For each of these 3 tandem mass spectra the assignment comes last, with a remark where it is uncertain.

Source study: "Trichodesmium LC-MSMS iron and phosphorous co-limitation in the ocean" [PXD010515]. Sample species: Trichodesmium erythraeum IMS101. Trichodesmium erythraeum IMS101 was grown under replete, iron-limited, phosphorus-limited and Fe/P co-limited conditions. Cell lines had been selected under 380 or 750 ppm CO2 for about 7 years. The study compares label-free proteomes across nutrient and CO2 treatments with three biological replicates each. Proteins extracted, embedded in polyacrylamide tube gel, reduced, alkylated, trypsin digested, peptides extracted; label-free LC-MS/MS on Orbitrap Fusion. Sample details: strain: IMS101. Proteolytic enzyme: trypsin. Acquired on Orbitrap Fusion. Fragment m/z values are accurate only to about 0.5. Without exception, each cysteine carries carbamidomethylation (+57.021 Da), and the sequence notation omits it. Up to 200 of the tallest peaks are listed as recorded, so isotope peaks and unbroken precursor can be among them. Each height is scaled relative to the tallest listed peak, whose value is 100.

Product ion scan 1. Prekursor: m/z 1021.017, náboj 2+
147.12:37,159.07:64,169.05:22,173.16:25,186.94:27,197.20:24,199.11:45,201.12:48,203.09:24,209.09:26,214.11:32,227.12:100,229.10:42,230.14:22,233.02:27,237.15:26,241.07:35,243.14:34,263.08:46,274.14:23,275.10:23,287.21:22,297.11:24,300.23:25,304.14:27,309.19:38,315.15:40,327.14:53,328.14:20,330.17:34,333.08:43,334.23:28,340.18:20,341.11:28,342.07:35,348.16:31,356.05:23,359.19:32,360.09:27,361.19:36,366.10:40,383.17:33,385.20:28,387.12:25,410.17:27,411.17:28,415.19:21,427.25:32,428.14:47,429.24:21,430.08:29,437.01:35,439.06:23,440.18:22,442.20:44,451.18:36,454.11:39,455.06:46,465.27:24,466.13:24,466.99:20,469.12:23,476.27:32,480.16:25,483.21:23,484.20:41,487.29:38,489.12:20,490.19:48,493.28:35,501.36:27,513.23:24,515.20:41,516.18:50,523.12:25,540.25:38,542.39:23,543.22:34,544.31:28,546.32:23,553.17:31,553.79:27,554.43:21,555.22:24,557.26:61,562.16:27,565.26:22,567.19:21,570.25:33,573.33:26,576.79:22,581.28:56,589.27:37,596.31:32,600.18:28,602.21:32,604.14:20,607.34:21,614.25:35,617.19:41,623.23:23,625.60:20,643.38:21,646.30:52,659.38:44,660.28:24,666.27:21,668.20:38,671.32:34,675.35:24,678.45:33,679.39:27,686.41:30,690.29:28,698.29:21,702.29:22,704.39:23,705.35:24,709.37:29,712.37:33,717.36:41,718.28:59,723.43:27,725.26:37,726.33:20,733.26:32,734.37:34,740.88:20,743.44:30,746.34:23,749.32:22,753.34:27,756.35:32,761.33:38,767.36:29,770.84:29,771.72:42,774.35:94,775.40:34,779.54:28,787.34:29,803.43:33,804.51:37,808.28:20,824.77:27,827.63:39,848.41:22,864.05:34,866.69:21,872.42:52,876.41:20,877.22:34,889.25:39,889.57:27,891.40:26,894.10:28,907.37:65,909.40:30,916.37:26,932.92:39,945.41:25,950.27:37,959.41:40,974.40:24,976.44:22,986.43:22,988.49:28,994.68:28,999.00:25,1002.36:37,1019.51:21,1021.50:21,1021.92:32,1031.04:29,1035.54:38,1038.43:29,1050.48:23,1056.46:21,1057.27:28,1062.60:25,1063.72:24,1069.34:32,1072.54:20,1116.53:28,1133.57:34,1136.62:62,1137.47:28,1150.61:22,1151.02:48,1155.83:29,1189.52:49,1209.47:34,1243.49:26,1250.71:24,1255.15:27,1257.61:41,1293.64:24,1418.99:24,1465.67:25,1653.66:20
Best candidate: LLEASYDLGATPTQTFWK
How sure: probable
Modifications: none | Formula: C95H141N21O29 | Calculated mass: 2040.0204 Da | Explained intensity: 14% | Protein match: Binding-protein-dependent transport systems inner membrane component (Tery_2803, Q110U5) | Observed mass: 2040.019 Da
Peak assignments: 147.12 is y1; 159.07 is imm. W; 199.11 is a2; 209.09 is b2-H2O; 227.12 is b2; 315.15 is y2-H2O; 333.08 is y2; 356.05 is b3; 427.25 is b4; 480.16 is y3; 540.25 is y9 2+; 581.28 is y4; 709.37 is y5; 774.35 is b7-H2O; 775.40 is b7-H2O isotope; 907.37 is y7; 1116.53 is b11-H2O; 1136.62 is y10; 1137.47 is y10 isotope

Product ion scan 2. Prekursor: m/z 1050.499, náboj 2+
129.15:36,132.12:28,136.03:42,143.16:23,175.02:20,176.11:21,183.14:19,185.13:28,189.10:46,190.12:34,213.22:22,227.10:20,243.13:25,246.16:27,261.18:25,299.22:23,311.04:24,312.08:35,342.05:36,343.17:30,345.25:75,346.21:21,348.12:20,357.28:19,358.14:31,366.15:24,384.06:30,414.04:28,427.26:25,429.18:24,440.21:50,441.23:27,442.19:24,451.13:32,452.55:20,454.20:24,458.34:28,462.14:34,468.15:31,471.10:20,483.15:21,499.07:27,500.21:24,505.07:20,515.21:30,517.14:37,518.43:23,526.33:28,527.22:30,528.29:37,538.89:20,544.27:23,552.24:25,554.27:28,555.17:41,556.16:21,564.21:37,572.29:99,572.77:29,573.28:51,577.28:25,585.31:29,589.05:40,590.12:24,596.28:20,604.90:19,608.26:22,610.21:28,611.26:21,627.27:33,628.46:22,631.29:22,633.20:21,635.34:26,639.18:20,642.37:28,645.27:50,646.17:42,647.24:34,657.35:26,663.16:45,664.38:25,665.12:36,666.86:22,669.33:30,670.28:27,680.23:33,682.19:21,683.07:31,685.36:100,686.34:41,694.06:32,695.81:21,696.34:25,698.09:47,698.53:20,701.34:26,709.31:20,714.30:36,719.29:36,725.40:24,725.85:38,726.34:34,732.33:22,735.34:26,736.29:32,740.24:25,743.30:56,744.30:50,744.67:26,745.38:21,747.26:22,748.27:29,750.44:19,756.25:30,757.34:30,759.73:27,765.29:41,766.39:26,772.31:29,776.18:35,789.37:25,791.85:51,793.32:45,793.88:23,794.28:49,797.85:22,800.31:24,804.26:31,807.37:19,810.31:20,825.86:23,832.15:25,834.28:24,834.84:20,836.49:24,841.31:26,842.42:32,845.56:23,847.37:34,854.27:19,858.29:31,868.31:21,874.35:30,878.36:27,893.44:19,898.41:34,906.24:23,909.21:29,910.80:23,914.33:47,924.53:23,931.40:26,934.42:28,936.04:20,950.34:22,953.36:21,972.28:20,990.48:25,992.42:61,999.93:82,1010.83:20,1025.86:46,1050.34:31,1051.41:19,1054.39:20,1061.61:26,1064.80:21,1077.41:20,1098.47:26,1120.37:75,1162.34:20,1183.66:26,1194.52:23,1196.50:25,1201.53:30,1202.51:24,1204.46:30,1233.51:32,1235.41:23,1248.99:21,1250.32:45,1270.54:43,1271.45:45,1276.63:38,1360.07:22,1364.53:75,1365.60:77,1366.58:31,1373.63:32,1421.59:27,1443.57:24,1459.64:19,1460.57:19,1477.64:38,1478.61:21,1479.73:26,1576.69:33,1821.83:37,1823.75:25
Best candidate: no peptide assigned
Observed mass: 2098.983 Da

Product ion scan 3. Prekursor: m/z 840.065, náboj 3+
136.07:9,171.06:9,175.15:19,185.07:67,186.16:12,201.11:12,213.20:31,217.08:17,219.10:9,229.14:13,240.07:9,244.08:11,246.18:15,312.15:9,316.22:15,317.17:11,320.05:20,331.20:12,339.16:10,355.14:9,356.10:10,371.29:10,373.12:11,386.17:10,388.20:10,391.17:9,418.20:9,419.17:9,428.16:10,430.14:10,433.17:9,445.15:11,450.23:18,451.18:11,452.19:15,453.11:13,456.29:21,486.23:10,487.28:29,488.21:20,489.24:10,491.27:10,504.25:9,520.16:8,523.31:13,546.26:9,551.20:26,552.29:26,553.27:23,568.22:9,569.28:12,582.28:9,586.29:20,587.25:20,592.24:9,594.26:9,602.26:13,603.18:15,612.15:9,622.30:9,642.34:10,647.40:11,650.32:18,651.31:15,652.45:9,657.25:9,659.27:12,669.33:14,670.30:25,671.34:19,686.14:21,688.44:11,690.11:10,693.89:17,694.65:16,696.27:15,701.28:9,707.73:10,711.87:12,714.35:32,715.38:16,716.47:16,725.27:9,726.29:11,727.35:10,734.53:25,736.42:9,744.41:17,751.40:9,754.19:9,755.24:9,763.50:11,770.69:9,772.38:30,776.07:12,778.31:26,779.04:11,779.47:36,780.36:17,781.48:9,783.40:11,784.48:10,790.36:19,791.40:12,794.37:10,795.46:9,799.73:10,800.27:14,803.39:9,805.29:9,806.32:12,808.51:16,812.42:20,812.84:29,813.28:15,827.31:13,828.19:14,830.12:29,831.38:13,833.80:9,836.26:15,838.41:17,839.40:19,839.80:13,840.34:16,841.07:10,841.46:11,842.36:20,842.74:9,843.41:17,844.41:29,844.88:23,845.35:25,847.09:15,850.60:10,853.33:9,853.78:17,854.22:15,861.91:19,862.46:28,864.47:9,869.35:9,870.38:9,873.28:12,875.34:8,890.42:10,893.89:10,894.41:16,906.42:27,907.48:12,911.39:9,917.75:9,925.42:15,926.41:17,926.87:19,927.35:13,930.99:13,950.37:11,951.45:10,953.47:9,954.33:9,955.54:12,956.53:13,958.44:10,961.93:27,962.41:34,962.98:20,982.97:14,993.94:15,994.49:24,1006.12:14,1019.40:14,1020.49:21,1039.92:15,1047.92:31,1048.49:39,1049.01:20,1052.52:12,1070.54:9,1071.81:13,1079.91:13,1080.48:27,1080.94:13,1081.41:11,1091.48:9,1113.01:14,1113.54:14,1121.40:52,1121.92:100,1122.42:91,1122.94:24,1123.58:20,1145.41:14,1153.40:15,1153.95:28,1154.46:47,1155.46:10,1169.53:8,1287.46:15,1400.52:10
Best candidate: no peptide assigned
Observed mass: 2517.173 Da